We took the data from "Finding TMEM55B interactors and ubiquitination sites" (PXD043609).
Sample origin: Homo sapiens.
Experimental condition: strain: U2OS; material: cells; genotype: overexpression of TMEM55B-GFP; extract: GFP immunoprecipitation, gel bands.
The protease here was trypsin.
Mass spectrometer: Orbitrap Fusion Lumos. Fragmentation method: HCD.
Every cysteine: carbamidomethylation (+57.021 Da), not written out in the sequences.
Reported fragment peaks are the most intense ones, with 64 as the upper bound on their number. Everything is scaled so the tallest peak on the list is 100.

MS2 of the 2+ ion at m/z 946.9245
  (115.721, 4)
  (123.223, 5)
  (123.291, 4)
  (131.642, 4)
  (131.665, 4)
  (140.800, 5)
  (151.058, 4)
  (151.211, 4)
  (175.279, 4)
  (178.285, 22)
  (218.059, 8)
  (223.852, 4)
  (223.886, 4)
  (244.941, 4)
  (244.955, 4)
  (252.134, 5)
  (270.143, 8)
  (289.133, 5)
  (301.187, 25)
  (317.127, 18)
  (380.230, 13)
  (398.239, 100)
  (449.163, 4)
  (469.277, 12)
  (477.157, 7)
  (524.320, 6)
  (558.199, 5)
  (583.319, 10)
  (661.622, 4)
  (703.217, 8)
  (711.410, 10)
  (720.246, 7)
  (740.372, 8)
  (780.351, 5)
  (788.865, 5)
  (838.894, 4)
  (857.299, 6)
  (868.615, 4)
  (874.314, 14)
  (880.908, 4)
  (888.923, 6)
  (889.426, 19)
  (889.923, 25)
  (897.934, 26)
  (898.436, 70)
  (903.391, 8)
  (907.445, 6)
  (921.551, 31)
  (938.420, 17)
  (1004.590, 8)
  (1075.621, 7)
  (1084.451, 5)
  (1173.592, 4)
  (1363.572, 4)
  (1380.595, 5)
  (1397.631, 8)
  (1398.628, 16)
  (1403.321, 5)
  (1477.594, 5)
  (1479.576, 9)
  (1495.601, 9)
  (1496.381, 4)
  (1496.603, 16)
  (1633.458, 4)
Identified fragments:
mz,ion
218.06,b2
252.13,int. PPG
289.13,a3
301.19,y3
317.13,b3
380.23,y4-H2O
398.24,y4
449.16,a4
469.28,y5
477.16,b4
524.32,int. PIKNA
583.32,y6
703.22,b6-NH3
711.41,y7
720.25,b6
780.35,y14-NH3++
788.87,y14++
874.31,b8-H3PO4
897.93,parent-H3PO4++
921.55,y9
938.42,parent-NH3++
1004.59,y10-H3PO4
1075.62,y11-H3PO4
1084.45,b10-H3PO4
1173.59,y11
1397.63,b13-H3PO4
1477.59,b13-H2O
1495.60,b13
1496.60,b13 isotope
Likeliest peptide: CGVCNEAT[+79.9663]PIKNAPPGK (prob. 0.99)
Precursor mass error: +1.2 ppm
Explained intensity: 57%
From protein: Type 1 phosphatidylinositol 4,5-bisphosphate 4-phosphatase (PIP4P1, Q86T03)
Location: 104-120
Measured neutral mass: 1891.834 Da